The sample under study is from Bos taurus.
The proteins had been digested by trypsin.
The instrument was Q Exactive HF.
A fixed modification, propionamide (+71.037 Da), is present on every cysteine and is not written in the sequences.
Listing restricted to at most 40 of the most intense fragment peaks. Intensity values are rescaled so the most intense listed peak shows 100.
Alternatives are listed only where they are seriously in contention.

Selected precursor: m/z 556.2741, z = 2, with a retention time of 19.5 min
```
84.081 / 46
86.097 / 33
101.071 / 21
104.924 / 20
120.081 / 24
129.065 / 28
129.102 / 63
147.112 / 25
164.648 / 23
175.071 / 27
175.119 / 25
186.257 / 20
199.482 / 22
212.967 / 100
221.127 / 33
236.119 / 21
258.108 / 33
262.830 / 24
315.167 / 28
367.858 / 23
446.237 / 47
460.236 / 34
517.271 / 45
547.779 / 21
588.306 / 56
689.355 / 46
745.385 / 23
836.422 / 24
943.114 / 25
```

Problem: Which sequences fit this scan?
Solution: SSTFTAAGNQK
Assignment confidence: 99%

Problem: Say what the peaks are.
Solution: imm. K-NH3 at 84.081, imm. Q at 101.071, imm. F at 120.081, y1-H2O at 129.102, y1 at 147.112, b2 at 175.071, b3-H2O at 258.108, y4 at 446.237, y9-H2O 2+ at 460.236, y5 at 517.271, y6 at 588.306, y7 at 689.355, y8 at 836.422

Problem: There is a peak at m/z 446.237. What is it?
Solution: m/z 446.237: y4, the last 4 residues (GNQK), charge 1+.

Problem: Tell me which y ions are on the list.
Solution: y1, y4, y5, y6, y7 and y8.

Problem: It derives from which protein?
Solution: Coiled-coil domain containing 186 (CCDC186, F1MFA7), residues 124 to 134.